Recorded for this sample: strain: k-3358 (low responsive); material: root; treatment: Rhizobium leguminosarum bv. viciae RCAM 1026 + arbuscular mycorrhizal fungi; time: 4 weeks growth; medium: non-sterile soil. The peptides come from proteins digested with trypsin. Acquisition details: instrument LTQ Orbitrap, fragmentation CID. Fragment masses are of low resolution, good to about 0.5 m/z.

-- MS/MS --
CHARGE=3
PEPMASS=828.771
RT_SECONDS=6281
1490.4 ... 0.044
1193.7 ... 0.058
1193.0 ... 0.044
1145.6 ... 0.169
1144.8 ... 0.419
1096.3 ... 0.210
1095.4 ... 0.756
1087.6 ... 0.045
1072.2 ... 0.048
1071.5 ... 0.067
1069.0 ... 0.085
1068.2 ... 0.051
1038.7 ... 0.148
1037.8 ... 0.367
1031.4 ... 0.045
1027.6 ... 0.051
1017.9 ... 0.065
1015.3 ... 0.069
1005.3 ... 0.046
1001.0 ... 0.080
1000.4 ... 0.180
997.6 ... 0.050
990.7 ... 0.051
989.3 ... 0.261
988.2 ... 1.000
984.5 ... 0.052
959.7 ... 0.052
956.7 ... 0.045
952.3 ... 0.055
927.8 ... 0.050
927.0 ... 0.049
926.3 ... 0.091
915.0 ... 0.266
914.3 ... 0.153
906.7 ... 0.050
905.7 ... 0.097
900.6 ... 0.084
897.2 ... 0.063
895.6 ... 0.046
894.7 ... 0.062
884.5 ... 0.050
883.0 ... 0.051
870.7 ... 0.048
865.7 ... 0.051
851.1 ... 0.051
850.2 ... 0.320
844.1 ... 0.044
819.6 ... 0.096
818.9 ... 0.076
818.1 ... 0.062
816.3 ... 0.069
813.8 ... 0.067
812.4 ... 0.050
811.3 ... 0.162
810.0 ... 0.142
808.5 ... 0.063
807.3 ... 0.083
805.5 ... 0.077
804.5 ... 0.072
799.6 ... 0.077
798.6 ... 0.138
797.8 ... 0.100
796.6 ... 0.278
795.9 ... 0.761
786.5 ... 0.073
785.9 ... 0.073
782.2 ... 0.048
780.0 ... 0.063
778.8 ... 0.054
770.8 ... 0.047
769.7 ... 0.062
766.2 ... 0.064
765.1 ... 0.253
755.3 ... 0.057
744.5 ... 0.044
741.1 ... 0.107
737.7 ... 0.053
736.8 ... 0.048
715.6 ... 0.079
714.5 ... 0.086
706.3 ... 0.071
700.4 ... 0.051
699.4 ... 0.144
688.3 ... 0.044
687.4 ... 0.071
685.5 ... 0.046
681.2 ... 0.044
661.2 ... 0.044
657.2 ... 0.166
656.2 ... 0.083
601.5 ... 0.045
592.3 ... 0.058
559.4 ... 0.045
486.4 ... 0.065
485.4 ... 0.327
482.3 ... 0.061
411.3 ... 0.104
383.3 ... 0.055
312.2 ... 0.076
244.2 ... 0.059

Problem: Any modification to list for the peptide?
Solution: No, none.

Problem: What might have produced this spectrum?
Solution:
* VPVDVFEGITDEDAAKVVDGLAPK (0.99)

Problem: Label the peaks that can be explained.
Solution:
- 244.2: y2
- 411.3: b4
- 485.4: y5
- 486.4: y5 iso1
- 657.2: y13 2+
- 699.4: y7
- 700.4: y7 iso1
- 714.5: y14 2+
- 765.1: y15 2+
- 786.5: b7
- 795.9: y23 3+
- 798.6: y8
- 799.6: y8 iso1
- 844.1: b16 2+
- 850.2: y17 2+
- 905.7: y18-H2O 2+
- 914.3: y18 2+
- 956.7: b9
- 988.2: y19 2+
- 997.6: y10
- 1000.4: b19 2+
- 1037.8: y20 2+
- 1095.4: y21 2+
- 1144.8: y22 2+

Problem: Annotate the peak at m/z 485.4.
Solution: The identity of the m/z 485.4 peak is y5: the last 5 residues (GLAPK), charge 1+.

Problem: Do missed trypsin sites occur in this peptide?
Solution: Missed cleavages: 1; C-terminal to K16.

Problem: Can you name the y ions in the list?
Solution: y2, y5, y7, y8, y10, y13, y14, y15, y17, y18, y19, y20, y21, y22 and y23.

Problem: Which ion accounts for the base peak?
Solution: m/z 988.2 is y19 2+: the last 19 residues (FEGITDEDAAKVVDGLAPK), charge 2+.